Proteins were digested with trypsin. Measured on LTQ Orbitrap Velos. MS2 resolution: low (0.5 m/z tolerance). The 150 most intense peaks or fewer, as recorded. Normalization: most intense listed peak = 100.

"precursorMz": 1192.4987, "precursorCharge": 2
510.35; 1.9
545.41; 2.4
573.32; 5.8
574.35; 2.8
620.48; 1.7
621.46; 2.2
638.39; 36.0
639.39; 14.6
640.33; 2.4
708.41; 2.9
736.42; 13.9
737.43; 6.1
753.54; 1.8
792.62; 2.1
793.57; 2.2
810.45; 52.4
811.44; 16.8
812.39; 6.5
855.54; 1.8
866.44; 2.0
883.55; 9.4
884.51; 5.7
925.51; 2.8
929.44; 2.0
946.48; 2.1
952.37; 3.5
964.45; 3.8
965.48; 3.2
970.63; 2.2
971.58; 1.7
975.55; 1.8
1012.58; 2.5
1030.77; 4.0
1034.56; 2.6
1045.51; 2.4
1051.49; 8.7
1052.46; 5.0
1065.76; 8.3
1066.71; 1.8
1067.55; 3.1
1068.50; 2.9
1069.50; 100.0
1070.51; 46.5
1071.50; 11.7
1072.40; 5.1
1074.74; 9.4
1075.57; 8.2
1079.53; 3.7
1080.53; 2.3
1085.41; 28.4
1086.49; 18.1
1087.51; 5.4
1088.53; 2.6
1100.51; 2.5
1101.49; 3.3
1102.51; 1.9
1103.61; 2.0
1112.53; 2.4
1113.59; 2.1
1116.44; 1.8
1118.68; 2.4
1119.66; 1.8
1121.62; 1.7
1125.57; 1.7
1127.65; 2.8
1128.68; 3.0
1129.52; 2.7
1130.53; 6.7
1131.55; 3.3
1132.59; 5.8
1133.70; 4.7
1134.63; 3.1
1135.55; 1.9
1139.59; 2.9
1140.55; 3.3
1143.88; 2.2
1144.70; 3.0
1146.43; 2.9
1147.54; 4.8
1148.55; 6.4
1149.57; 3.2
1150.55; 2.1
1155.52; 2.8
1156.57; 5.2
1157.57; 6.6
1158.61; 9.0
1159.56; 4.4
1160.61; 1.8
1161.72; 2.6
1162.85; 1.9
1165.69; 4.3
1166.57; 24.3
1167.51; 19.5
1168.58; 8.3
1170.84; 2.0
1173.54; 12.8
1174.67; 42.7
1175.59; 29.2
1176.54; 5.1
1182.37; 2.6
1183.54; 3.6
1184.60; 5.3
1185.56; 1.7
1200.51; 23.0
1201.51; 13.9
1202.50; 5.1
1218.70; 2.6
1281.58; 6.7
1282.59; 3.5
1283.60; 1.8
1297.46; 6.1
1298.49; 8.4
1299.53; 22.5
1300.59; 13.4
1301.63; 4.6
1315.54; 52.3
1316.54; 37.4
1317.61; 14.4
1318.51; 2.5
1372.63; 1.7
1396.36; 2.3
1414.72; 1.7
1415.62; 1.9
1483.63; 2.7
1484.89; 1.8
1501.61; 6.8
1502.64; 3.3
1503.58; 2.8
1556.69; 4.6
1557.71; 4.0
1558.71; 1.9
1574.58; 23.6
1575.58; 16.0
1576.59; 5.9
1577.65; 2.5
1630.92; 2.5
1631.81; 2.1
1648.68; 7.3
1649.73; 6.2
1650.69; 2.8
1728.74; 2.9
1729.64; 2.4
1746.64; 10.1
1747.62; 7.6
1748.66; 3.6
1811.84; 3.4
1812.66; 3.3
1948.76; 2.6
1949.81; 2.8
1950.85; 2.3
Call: VHAQHYFSDDN(+0.98)GSDGDKTYAR, confident, 99%
PTMs: deamidation on N11
Calculated monoisotopic mass: 2383.0101 Da
Precursor error: -11.4 ppm
Explained intensity: 61%
Cleavages seen: 12 of 20
Neutral mass: 2382.983 Da
Fragment ions:
y10+: 1069.50
y7+: 810.45
b11+: 1315.54
y10+ iso1: 1070.51
b11+ iso1: 1316.54
y5+: 638.39
b9+: 1085.41
y11-H2O+: 1166.57
b14+: 1574.58
b10+: 1200.51
y12+: 1299.53
b9+ iso1: 1086.49
y7+ iso1: 811.44
b14+ iso1: 1575.58
y5+ iso1: 639.39
b10+ iso1: 1201.51
b6+: 736.42
y12+ iso1: 1300.59
b16+: 1746.64
y19++: 1074.74
b7+: 883.55
y10-H2O+: 1051.49
b11-NH3+: 1298.49
b16+ iso1: 1747.62
y15+: 1648.68
y14+: 1501.61
y12-H2O+: 1281.58
y15+ iso1: 1649.73
b11-H2O+: 1297.46
b6+ iso1: 737.43
b5+: 573.32
b7+ iso1: 884.51
y11+: 1184.60
b14-H2O+: 1556.69
b8-H2O+: 952.37
y14+ iso1: 1502.64
b9-H2O+: 1067.55
b16-H2O+: 1728.74
y17+ iso1: 1949.81
b5+ iso1: 574.35
y8+: 925.51
y14-H2O+: 1483.63
y17+: 1948.76
y9+: 1012.58
b7-NH3+: 866.44
y11+ iso1: 1185.56